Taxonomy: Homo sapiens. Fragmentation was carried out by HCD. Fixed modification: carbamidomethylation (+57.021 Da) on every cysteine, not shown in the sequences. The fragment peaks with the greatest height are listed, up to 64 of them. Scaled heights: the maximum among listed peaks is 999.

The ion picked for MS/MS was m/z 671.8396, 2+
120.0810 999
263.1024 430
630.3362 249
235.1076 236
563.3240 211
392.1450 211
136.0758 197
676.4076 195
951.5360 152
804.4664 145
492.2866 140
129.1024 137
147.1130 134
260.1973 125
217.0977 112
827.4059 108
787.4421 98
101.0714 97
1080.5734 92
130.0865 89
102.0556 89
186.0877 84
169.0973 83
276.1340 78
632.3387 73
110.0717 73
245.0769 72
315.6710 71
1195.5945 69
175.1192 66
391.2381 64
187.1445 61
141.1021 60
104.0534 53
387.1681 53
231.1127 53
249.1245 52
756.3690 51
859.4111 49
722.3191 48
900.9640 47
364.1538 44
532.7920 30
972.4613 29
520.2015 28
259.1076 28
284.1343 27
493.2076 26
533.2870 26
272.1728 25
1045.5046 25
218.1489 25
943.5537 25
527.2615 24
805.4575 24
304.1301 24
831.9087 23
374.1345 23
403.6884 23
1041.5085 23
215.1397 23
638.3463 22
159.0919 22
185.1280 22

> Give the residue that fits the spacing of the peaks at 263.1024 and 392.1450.
Gap 129.0426: glutamate (E), residue mass 129.0426.

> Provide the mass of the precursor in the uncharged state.
The expression (m/z − 1.00728) × 2 evaluates to 1341.665 Da.

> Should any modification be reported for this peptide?
The answer is no.

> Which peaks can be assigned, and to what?
147.1130 -> y1; 260.1973 -> y2; 391.2381 -> y3; 492.2866 -> y4; 563.3240 -> y5; 676.4076 -> y6; 804.4664 -> y7; 951.5360 -> y8; 1080.5734 -> y9; 1195.5945 -> y10; 263.1024 -> b2; 392.1450 -> b3; 129.1024 -> y1-H2O; 130.0865 -> y1-NH3; 787.4421 -> y7-NH3; 374.1345 -> b3-H2O; 235.1076 -> a2; 364.1538 -> a3; 185.1280 -> internal IA; 245.0769 -> internal DE; 276.1340 -> internal FQ; 520.2015 -> internal DEFQ; 101.0714 -> Imm-Q; 102.0556 -> Imm-E; 104.0534 -> Imm-M; 120.0810 -> Imm-F

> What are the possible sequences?
FDEFQIATMLK (confidence 0.99)

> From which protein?
Serine/threonine-protein kinase 26 (STK26, Q9P289), residues 116 to 126.

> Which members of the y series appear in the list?
y1, y2, y3, y4, y5, y6, y7, y8, y9 and y10.

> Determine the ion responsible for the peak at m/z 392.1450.
Identity of m/z 392.1450: b3 - the first 3 residues (FDE), charge 1+.